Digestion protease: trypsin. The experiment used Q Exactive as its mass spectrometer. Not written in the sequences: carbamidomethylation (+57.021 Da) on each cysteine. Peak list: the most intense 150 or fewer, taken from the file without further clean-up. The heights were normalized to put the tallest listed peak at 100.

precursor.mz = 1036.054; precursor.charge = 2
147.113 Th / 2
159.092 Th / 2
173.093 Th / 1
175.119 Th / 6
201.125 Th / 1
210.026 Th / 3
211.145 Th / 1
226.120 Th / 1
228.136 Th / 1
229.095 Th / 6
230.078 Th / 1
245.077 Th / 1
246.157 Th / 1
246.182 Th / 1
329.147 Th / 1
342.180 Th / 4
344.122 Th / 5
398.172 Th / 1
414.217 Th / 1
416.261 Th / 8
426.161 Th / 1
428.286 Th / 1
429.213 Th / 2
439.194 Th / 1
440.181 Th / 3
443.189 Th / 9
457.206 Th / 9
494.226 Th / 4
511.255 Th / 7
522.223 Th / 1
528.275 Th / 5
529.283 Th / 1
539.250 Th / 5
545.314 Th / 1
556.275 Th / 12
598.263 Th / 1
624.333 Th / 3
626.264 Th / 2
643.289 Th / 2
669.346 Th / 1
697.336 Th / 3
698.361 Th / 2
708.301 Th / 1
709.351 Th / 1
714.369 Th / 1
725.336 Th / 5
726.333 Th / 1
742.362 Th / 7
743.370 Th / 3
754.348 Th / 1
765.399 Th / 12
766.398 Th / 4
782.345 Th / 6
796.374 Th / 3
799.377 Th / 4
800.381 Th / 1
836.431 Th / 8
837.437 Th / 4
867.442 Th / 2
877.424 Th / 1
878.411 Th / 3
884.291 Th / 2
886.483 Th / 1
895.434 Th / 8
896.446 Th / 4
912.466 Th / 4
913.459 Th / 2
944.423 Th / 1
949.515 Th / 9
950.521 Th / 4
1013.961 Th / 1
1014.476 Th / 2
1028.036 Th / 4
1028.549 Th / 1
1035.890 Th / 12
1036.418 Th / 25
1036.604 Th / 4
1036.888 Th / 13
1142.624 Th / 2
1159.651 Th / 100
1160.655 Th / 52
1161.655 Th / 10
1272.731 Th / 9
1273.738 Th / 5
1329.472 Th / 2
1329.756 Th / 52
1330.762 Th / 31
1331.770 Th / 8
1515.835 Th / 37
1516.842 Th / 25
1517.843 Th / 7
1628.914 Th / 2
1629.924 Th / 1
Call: VDNNLWGLPILAGYEGLAR
Reliability: 0.99
Could also be: none in contention
Modified residues: none | Formula: C95H147N25O27 | Bond coverage: 13 of 18 | Measured neutral mass: 2070.093 Da
Peak assignments: 175.119 y1 | 246.157 y2 | 416.261 y4 | 545.314 y5 | 765.399 y7 | 836.431 y8 | 949.515 y9 | 1159.651 y11 | 1272.731 y12 | 1329.756 y13 | 1515.835 y14 | 1628.914 y15 | 329.147 b3 | 443.189 b4 | 556.275 b5 | 742.362 b6 | 799.377 b7 | 912.466 b8 | 528.275 y5-17 | 1142.624 y11-17 | 426.161 b4-17 | 539.250 b5-17 | 725.336 b6-17 | 782.345 b7-17 | 895.434 b8-17 | 211.145 int LP | 228.136 int NL | 229.095 int NN | 230.078 int DN | 342.180 int NNL | 344.122 int DNN | 414.217 int NLW | 457.206 int DNNL | 159.092 imm W | 529.283 y5-17 iso1 | 726.333 b6-17 iso1 | 743.370 b6 iso1 | 766.398 y7 iso1 | 800.381 b7 iso1 | 837.437 y8 iso1 | 950.521 y9 iso1 | 1160.655 y11 iso1 | 1161.655 y11 iso2 | 1273.738 y12 iso1 | 1330.762 y13 iso1 | 1331.770 y13 iso2 | 1516.842 y14 iso1 | 1517.843 y14 iso2 | 1629.924 y15 iso1